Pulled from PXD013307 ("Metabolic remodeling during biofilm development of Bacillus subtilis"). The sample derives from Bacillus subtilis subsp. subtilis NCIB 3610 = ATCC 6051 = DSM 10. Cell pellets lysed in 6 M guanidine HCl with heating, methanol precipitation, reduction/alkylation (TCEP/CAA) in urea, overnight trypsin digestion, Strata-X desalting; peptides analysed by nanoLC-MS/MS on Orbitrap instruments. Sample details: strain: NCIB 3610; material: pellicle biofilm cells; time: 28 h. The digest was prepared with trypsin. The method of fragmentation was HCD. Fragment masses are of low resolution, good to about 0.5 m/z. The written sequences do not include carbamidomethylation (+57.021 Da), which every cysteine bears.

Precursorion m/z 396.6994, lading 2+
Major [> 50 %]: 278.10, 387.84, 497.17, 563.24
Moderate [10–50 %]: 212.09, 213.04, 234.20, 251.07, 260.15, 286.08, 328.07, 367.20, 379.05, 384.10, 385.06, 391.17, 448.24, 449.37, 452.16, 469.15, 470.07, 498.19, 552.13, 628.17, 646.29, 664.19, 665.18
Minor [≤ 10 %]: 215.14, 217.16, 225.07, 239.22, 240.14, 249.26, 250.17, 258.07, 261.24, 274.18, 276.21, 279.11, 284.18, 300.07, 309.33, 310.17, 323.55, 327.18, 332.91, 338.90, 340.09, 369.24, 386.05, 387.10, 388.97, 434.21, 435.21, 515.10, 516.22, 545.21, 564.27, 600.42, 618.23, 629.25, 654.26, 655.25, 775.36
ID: QTDGLMK
Probability correct: 0.99
Mods: none
Chemical formula: C32H57N9O12S
Calculated monoisotopic mass: 791.3847 Da
Error: -0.6 ppm
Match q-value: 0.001
Peak assignments:
m/z 387.84: parent-H2O 2+
m/z 278.10: y2
m/z 563.24: y5
m/z 497.17: b5-H2O
m/z 448.24: y4
m/z 385.06: b4-NH3
m/z 664.19: y6
m/z 628.17: b6-H2O
m/z 384.10: b4-H2O
m/z 213.04: b2-NH3
m/z 260.15: y2-H2O
m/z 391.17: y3
m/z 646.29: b6
m/z 328.07: b3-NH3
m/z 449.37: y4 M+1
m/z 212.09: b2-H2O
m/z 564.27: y5 M+1
m/z 327.18: b3-H2O
m/z 515.10: b5
m/z 386.05: b4-NH3 M+1
m/z 618.23: a6
m/z 545.21: y5-H2O